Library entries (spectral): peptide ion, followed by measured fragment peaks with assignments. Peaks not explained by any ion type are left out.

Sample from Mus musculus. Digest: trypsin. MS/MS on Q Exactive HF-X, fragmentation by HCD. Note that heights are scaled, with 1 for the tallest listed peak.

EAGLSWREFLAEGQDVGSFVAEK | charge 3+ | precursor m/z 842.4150
183.076 [0.17] (b2-H2O),
186.087 [0.14] (int GQ),
201.087 [0.21] (b2),
258.108 [0.19] (b3),
258.145 [0.12] (y2-H2O),
276.156 [0.11] (y2),
301.114 [0.15] (int GQD),
347.193 [0.34] (y3),
446.261 [0.16] (y4),
593.328 [0.12] (y5),
680.363 [0.17] (y6),
737.383 [1.00] (y7),
836.451 [0.41] (y8),
911.431 [0.16] (b8-H2O),
929.454 [0.12] (b8),
951.479 [0.65] (y9),
1034.507 [0.10] (y18++),
1058.505 [0.30] (b9-H2O),
1076.516 [0.34] (b9),
1136.559 [0.46] (y11),
1161.606 [0.12] (a10),
1171.585 [0.22] (b10-H2O),
1189.602 [0.35] (b10),
1242.631 [0.19] (b11-H2O),
1260.637 [0.35] (b11),
1265.606 [0.20] (y12),
1319.604 [0.10] (y13-NH3),
1336.643 [0.15] (y13),
1389.678 [0.20] (b12),
1446.708 [0.12] (b13)
Estimated confidence: 99%

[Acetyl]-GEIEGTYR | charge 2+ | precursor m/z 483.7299
74.060 [0.05] (Imm-T),
84.045 [0.14] (Imm-E-H2O),
86.097 [1.00] (Imm-L/I),
100.040 [0.10] (b1),
102.055 [0.24] (Imm-E),
136.076 [0.12] (Imm-Y),
157.109 [0.04] (y1-H2O),
175.119 [0.24] (y1),
229.082 [0.12] (b2),
314.171 [0.05] (a3),
496.252 [0.30] (y4),
625.295 [0.24] (y5),
738.379 [0.05] (y6)
Estimated confidence: 99%

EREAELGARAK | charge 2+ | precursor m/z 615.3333
102.055 [0.03] (a1),
129.103 [0.13] (y1-H2O),
147.113 [0.03] (y1),
218.150 [0.03] (y2),
269.125 [0.08] (b2-NH3),
286.152 [0.07] (b2),
415.194 [0.04] (b3),
502.311 [0.06] (y5),
506.763 [0.18] (b9++),
541.807 [0.03] (y10-H2O++),
542.284 [0.22] (b10++),
550.813 [0.43] (y10++),
606.328 [0.86] (p-H2O++),
606.825 [1.00] (p-NH3++),
744.435 [0.03] (y7),
815.470 [0.06] (y8),
944.515 [0.08] (y9)
Estimated confidence: 99%